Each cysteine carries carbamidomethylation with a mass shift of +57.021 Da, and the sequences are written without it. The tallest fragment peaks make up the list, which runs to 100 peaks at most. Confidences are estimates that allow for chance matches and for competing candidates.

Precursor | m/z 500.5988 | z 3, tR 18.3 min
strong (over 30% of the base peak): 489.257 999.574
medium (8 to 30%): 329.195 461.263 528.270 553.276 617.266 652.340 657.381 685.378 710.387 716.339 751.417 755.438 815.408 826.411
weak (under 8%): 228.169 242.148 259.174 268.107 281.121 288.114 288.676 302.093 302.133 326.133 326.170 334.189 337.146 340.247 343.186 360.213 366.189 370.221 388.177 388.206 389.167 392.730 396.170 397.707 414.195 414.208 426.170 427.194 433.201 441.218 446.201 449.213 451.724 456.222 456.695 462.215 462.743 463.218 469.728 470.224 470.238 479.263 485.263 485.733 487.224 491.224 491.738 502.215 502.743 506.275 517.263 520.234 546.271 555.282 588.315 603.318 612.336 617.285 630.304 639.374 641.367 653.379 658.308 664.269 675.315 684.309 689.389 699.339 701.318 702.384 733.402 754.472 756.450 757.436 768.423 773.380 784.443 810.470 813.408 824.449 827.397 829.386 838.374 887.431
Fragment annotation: y4+ at 470.238; y5+ at 617.266; y6+ at 716.339; y7+ at 815.408; y9++ at 506.275; b4+ at 489.257; b6+ at 685.378; b7+ at 784.443; b7++ at 392.730; y5-CH4SO+ at 553.276; y6-CH4SO+ at 652.340; b3-H2O+ at 343.186; b6-H2O++ at 334.189; a4+ at 461.263; a6+ at 657.381; a7+ at 756.450; precursor-CH4SO+++ at 479.263
Call: FRGQPVVVM[Oxidation]GHEK, 90%
Error: +2.1 ppm; Intensity explained: 36%; Bond coverage: 5 of 12; From protein: Acetyl-coenzyme A carboxylase carboxyl transferase subunit alpha (accA, B8H2N7); Protein positions: 106-118; Neutral mass: 1498.775 Da; Order not shown by the fragments: F1-Q4, P5-V6, G10-K13

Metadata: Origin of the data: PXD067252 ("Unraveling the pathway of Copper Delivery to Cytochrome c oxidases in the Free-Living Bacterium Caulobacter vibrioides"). Origin (species): Caulobacter vibrioides NA1000. Sample conditions: strain: NA1000; material: whole cells. The proteins had been digested by trypsin. Instrument of acquisition: timsTOF Pro.